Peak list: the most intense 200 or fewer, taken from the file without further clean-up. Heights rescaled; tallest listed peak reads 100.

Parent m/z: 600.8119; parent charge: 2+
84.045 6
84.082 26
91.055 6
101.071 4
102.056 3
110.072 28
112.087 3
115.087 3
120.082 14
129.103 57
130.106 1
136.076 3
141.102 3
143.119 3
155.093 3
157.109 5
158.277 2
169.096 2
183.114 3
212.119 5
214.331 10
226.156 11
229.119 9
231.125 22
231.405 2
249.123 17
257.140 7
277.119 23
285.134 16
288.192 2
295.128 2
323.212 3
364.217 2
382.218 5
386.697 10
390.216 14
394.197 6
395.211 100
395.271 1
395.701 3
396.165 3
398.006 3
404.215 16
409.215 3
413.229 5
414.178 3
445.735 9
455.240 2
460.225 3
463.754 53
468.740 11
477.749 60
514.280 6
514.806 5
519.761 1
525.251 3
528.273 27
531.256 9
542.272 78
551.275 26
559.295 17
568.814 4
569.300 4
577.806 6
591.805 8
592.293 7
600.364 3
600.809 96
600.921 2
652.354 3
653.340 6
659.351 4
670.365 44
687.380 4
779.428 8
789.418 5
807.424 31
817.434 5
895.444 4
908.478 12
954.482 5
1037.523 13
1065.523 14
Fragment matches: 394.197 [y3] | 531.256 [y4] | 659.351 [y5] | 413.229 [b3] | 542.272 [b4] | 670.365 [b5] | 807.424 [b6] | 404.215 [b6^2+] | 954.482 [b7] | 477.749 [b7^2+] | 229.119 [y2-18] | 395.211 [b3-18] | 652.354 [b5-18] | 653.340 [b5-17] | 789.418 [b6-18] | 395.701 [b6-17^2+] | 468.740 [b7-18^2+] | 1065.523 [b8-18] | 779.428 [a6] | 591.805 [prec-18^2+] | 592.293 [prec-17^2+] | 600.809 [prec^2+] | 249.123 [int FE-28] | 257.140 [int HF-28] | 277.119 [int FE] | 285.134 [int HF] | 396.165 [int HFE-18] | 414.178 [int HFE] | 84.045 [immonium E-18] | 84.082 [immonium K-17] | 101.071 [immonium Q] | 102.056 [immonium E] | 110.072 [immonium H] | 112.087 [immonium R-17] | 120.082 [immonium F]
Putative IDs: {"RQQEKHFEV": 0.99}
Molecular formula: C52H81N17O16
Calculated mass: 1199.6047 Da
Mass error: +3.8 ppm
Share of listed intensity explained: 63%
From protein: Kinesin-like protein KIF18B (KIF18B, Q86Y91)
Taxon: Homo sapiens
Residues whose order the peaks leave open: R1-Q3, E8-V9

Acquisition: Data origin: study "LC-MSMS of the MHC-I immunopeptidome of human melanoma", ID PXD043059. The sample derives from Homo sapiens. The peptides under study were measured in the absence of a protease digestion step. The peptides were measured on orbitrap.